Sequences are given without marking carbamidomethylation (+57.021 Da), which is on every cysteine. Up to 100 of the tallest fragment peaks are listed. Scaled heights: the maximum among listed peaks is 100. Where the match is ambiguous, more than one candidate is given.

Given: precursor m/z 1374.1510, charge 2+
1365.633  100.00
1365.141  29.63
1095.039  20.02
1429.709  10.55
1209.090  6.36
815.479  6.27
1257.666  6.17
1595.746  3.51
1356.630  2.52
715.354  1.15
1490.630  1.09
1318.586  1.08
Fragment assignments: {"y7": 815.479, "y12": 1257.666, "y14 +GD": 1429.709, "y14++": 715.354, "y22++": 1095.039, "y24++ +LD": 1209.090, "b13": 1318.586, "b15 +GD": 1490.630, "precursor-H2O++": 1365.141, "precursor-NH3++": 1365.633}
Peptide: QSDLDAFGAVAQDGDQAGADRLVSQGR [possible]

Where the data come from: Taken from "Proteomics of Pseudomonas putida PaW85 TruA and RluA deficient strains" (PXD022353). The material is from Pseudomonas putida KT2440. The sample: strain: PaW85 (KT2440 isogenic); material: whole cells; genotype: truA deletion; medium: M9 glucose + casamino acids; time: mid-log phase. The sample was digested using trypsin. Instrument | LTQ Orbitrap XL.